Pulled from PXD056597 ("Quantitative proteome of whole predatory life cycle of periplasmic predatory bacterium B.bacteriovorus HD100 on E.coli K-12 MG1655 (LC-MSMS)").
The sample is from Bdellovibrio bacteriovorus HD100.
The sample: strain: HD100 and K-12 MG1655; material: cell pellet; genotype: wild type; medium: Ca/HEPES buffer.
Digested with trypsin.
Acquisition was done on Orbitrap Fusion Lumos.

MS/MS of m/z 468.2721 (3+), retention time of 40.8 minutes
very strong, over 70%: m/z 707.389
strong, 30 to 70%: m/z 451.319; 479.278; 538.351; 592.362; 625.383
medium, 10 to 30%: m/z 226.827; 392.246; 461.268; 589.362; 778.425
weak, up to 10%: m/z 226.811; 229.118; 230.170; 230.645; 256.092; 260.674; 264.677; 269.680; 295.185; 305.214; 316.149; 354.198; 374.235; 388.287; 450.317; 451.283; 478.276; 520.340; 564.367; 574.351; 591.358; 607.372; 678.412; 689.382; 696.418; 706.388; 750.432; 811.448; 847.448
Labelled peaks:
int. LD	229.118
y_2-H2O++	260.674
y_2++	269.680
cleaved tag	305.214
int. SLD	316.149
b_1	392.246
a_2	451.283
y_1	451.319
b_2-H2O	461.268
b_2	479.278
y_2-H2O	520.340
y_2	538.351
a_3	564.367
b_3-H2O	574.351
b_3	592.362
y_3-H2O	607.372
y_3	625.383
y_4-H2O	678.412
b_4-H2O	689.382
y_4	696.418
b_4	707.389
a_5	750.432
b_5	778.425
y_5	811.448
b_6-H2O	847.448
Ranking:
1) (tmtpro)-SSLDASSK(tmtpro) (firm)
Modified residues: a TMTpro tag on the N-terminus and a TMTpro tag on K8 | Monoisotopic mass: 1401.7961 Da | Bonds covered: 7 of 7 | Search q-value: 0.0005 | From protein: Peptidoglycan-associated lipoprotein (pal, Q6MQ51) | Location: 71-78